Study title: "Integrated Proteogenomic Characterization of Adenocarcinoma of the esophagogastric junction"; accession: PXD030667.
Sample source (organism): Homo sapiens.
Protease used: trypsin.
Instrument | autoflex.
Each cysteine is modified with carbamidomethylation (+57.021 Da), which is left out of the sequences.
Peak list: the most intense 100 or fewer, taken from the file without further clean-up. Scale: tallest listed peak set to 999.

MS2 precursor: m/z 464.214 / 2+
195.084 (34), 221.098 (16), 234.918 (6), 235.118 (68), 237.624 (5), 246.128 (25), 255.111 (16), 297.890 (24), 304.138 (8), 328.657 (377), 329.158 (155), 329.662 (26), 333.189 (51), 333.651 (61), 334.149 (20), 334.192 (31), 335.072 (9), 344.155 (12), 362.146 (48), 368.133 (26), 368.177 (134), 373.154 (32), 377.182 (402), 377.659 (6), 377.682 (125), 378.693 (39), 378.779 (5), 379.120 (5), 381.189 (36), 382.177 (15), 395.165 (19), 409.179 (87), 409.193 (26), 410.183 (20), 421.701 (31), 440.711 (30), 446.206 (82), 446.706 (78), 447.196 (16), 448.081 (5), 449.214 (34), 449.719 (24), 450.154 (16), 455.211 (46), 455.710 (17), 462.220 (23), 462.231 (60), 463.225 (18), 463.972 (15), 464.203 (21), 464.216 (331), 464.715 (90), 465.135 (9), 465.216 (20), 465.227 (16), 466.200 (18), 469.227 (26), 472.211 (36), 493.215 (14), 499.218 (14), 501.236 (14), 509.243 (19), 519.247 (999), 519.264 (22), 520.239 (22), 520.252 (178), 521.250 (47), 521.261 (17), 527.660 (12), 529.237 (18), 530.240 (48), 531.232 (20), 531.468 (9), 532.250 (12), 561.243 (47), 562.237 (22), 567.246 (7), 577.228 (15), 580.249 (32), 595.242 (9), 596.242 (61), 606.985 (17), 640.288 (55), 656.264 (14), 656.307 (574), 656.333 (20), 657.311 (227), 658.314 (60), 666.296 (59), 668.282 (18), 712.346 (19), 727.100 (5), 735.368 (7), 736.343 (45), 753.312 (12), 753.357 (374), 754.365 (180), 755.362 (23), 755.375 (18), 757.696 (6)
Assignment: SSPHGEASR (confidence 99%)
PTMs: none; Theoretical neutral mass: 926.4206 Da; Intensity explained: 77%; Backbone bonds with an ion: 7 of 8; From protein: Chloride intracellular channel protein 6 (CLIC6, Q96NY7); Residues: 396-404; Species: Homo sapiens; Measured neutral mass: 926.413 Da; Cleavage: one end was not made by the enzyme
Ions assigned:
235.12 → internal PH
328.66 → y6++
329.16 → y6++ M+1
329.66 → y6++ M+2
333.19 → y3
333.65 → b7++
368.18 → y7-H2O++
377.18 → y7++
377.68 → y7++ M+1
381.19 → a4
395.17 → internal HGEA
409.18 → b4
410.18 → b4 M+1
455.21 → prec-H2O++
455.71 → prec-H2O++ M+1
462.23 → y4
464.22 → prec++
464.72 → prec++ M+1
465.22 → prec++ M+2
466.20 → b5
501.24 → y5-H2O
519.25 → y5
520.25 → y5 M+1
567.25 → a6
577.23 → b6-H2O
595.24 → b6
656.31 → y6
657.31 → y6 M+1
658.31 → y6 M+2
666.30 → b7
736.34 → y7-NH3
753.31 → b8
753.36 → y7
754.37 → y7 M+1
755.36 → y7 M+2
755.38 → y7 M+2